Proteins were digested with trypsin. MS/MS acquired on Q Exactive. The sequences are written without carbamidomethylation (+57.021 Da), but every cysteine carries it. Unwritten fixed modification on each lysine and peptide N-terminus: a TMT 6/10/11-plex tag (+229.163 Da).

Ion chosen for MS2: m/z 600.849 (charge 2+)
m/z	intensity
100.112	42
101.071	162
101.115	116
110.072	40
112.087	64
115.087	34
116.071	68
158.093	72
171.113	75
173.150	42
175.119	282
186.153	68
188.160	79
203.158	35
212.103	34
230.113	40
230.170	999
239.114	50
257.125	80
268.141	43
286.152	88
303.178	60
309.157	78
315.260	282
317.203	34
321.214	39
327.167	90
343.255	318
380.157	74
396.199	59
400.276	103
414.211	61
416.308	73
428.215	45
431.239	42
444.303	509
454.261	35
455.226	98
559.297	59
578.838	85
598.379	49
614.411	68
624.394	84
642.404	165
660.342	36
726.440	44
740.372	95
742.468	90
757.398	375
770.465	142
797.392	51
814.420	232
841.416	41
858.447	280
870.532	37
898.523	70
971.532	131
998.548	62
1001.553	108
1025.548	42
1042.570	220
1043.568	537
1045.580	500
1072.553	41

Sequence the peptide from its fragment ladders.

The precursor is at m/z 600.849, its charge is 2+, and its neutral mass is 1199.683 Da.

y series (read from the C-terminus; start 19.018, water plus a proton):
y1 175.119: +156.101 = R
y2 303.178: +128.059 = Q
y3 431.239: +128.061 = Q
y4 559.297: +128.058 = Q
y5 660.342: +101.045 = T
y6 757.398: +97.056 = P
y7 858.447: +101.049 = T
End of the y ladder to MH+: 342.24 = L/I with the terminal +229.16

The b ladder begins at 1.007 (a proton) and is read from the N-terminus:
b1 343.255: +342.248 = L/I with the terminal +229.16
b2 444.303: +101.048 = T
b4 642.404: +198.101 = possibly P + T (order not shown)
b5 770.465: +128.061 = Q
b6 898.523: +128.058 = Q
Beyond the last b ion, up to the whole peptide (MH+, less water): 284.16 = possibly Q + R (order not shown)

ITPTQQQR is the matched peptide, and its calculated mass is 1199.683 Da. Telling L from I takes more than these masses.

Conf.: firm, 99%
Matched peaks:
  101.071 imm(Q)
  112.087 imm(R-NH3)
  158.093 y1-NH3
  175.119 y1
  230.170 whole tag
  286.152 y2-NH3
  303.178 y2
  309.157 int(PTQ-H2O)
  315.260 a1
  327.167 int(PTQ)
  343.255 b1
  414.211 y3-NH3
  416.308 a2
  428.215 int(TPTQ)
  431.239 y3
  444.303 b2
  455.226 int(PTQQ)
  559.297 y4
  614.411 a4
  624.394 b4-H2O
  642.404 b4
  660.342 y5
  740.372 y6-NH3
  742.468 a5
  757.398 y6
  770.465 b5
  841.416 y7-NH3
  858.447 y7
  870.532 a6
  898.523 b6